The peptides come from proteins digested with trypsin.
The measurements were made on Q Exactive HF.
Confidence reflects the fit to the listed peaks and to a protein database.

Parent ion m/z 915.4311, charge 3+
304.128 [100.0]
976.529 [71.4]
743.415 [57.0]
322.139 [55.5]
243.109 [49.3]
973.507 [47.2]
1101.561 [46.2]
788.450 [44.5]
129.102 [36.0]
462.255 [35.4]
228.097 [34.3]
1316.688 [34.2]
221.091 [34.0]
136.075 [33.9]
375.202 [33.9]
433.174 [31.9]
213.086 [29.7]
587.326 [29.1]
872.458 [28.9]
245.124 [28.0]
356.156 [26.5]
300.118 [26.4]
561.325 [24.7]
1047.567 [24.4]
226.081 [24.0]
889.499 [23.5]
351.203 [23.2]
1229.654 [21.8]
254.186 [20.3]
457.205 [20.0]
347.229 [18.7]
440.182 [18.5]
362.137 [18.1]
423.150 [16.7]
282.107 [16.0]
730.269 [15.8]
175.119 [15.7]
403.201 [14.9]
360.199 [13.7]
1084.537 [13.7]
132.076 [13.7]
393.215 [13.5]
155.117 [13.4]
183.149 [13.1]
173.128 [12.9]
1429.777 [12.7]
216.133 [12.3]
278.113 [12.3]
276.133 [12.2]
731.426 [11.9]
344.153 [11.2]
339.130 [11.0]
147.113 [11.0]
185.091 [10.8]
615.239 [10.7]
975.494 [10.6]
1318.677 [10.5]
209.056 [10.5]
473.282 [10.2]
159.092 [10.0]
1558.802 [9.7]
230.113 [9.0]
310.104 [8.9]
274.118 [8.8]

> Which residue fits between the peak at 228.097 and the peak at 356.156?
Observed difference: 128.059. Matching residue: glutamine (Q). Residue mass: 128.059.

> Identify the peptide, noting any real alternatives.
(+42.01)-ANQTPDSWEDELSKQTEGVNLNAR
P(correct): 99%

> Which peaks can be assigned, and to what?
159.09  imm. W
175.12  y1
228.10  b2
282.11  internal PDS-H2O
300.12  internal PDS
339.13  b3-NH3
356.16  b3
360.20  y3
440.18  b4-NH3
457.21  b4
473.28  y4
587.33  y5
615.24  internal PDSWE
730.27  internal PDSWED
743.42  y7
872.46  y8
973.51  y9
1084.54  y10-NH3
1101.56  y10
1229.65  y11
1316.69  y12
1429.78  y13
1558.80  y14

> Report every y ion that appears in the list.
y1, y3, y4, y5, y7, y8, y9, y10, y11, y12, y13 and y14.

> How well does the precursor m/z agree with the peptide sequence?
Computed m/z 915.4301, giving +1.1 ppm error.

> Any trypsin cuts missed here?
Yes: after K14 (1 in all).

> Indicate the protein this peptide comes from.
Elongation factor 1-alpha (IFM46972_05931, A0A8H3NY63, Aspergillus udagawae), residues 2 to 25 (shared; other genes: 5).